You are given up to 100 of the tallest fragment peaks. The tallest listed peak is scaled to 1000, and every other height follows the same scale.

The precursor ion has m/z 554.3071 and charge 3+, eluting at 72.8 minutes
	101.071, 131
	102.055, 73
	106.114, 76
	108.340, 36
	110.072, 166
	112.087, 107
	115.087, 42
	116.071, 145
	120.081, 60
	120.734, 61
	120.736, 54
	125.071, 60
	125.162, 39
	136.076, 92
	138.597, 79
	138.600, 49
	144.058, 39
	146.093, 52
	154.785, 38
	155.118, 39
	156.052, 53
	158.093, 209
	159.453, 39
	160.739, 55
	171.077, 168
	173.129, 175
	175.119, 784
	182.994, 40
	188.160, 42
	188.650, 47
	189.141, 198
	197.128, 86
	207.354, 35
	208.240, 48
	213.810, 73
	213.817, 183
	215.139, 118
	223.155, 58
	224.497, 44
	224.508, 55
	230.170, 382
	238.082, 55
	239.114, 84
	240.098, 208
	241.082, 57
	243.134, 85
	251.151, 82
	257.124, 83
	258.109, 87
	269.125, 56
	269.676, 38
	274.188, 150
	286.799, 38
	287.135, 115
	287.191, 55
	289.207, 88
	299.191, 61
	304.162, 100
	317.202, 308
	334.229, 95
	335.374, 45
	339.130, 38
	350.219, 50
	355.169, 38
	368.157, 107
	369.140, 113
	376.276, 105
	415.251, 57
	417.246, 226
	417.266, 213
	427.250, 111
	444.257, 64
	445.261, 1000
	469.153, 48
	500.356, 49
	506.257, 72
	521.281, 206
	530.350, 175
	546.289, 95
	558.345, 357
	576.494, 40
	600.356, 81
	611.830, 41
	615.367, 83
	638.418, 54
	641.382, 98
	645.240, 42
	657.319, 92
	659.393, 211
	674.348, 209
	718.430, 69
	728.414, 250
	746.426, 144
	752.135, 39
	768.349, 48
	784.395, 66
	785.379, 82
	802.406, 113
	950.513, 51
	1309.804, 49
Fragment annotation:
ion	m/z
Imm-Q	101.071
Imm-E	102.055
Imm-R-NH3	112.087
y1-NH3	158.093
y1	175.119
internal IT-H2O	197.128
internal IT	215.139
whole tag	230.170
internal QE-H2O	240.098
internal EI	243.134
internal QQ	257.124
internal QE	258.109
y2-NH3	287.135
a1	289.207
y2	304.162
b1	317.202
y3	417.246
a2	417.266
b2-H2O	427.250
b2	445.261
a3	530.350
y4	546.289
b3	558.345
b4-H2O	641.382
y5-NH3	657.319
b4	659.393
y5	674.348
a5	718.430
b5-H2O	728.414
b5	746.426
y6-H2O	784.395
y6-NH3	785.379
y6	802.406
Match: [+229.1629]-SQITSIQQEIER - 99%
Modifications: a TMT 6/10/11-plex tag on the N-terminus
Formula: C67[13C]4H122N19[15N]O25
Error: +0.0 ppm
Explained intensity: 58%
Bonds covered: 11 of 11
Source protein: NHP2-like protein 1 homolog (hoip, Q9U3Z7)
Measured neutral mass: 1659.899 Da

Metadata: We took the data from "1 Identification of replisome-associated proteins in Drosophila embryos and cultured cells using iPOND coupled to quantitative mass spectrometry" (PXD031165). Species: Drosophila melanogaster. Experimental condition: material: whole embryos; time: 3-5 h after egg laying (post-MZT); extract: iPOND streptavidin pull-down of EdU-labelled nascent chromatin; multiplexed conditions: EdU pulse and thymidine chase replicates. Digested with trypsin. The fragmentation method was HCD.